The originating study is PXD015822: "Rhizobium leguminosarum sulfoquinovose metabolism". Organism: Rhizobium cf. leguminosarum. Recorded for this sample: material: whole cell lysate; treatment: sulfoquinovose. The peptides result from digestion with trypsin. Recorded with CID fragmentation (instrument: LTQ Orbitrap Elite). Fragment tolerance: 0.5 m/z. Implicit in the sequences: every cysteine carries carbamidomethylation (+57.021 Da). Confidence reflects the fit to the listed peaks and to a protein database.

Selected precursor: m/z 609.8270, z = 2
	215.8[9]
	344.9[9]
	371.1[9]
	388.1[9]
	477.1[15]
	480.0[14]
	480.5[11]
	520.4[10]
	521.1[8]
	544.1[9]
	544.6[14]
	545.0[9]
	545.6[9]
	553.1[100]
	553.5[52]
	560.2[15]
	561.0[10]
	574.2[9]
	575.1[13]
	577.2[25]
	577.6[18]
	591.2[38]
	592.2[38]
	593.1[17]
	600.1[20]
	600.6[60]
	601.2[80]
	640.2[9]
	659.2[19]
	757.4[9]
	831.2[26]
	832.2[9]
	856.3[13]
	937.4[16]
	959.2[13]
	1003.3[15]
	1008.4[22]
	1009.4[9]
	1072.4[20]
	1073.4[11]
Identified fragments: 388.1: y3, 659.2: y5, 937.4: y7, 1008.4: y8, 553.1: y9²⁺, 560.2: b5, 831.2: b7, 959.2: b8, 1072.4: b9, 371.1: y3-NH3, 601.2: prec-H2O²⁺, 832.2: b7+i, 1009.4: y8+i, 1073.4: b9+i
Candidates, best first:
1. LPAYDRDQLK, 99%
Modified residues: none; Elemental formula: C54H87N15O17; Backbone bonds with an ion: 7 of 9; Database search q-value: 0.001; Precursor neutral mass: 1217.639 Da; Order not fixed by the main ion series: Y4-D5, R6-D7